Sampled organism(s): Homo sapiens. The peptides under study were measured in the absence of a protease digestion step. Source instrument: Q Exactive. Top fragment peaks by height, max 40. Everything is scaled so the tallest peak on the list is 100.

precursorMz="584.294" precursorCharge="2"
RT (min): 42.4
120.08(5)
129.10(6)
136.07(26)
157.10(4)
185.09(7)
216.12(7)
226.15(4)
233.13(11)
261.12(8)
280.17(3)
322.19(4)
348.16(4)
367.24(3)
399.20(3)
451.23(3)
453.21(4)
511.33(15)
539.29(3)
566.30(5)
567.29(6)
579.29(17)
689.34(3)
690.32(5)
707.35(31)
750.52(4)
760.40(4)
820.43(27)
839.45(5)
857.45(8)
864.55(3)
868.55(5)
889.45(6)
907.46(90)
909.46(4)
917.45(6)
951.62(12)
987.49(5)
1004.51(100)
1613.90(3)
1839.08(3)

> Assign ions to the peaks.
322.19 y2 +RF, 451.23 y3 +E, 579.29 y4 +Q, 707.35 y5 +Q, 820.43 y6 +L, 907.46 y7 +S, 1004.51 y8 +P, 261.12 b2 +YP, 348.16 b3 +S, 689.34 y5-H2O, 690.32 y5-NH3, 889.45 y7-H2O, 987.49 y8-NH3, 233.13 a2, 157.10 internal PS-CO, 185.09 internal PS, 120.08 imm. F, 136.07 imm. Y

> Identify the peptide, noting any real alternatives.
YPSLQQERF
Probability correct: 0.99

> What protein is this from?
Small RNA 2'-O-methyltransferase (HENMT1, Q5T8I9), residues 258 to 266.

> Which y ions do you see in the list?
y2, y3, y4, y5, y6, y7 and y8.

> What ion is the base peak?
The peak at m/z 1004.51 is the ion y8, which here means the last 8 residues (PSLQQERF), charge 1+.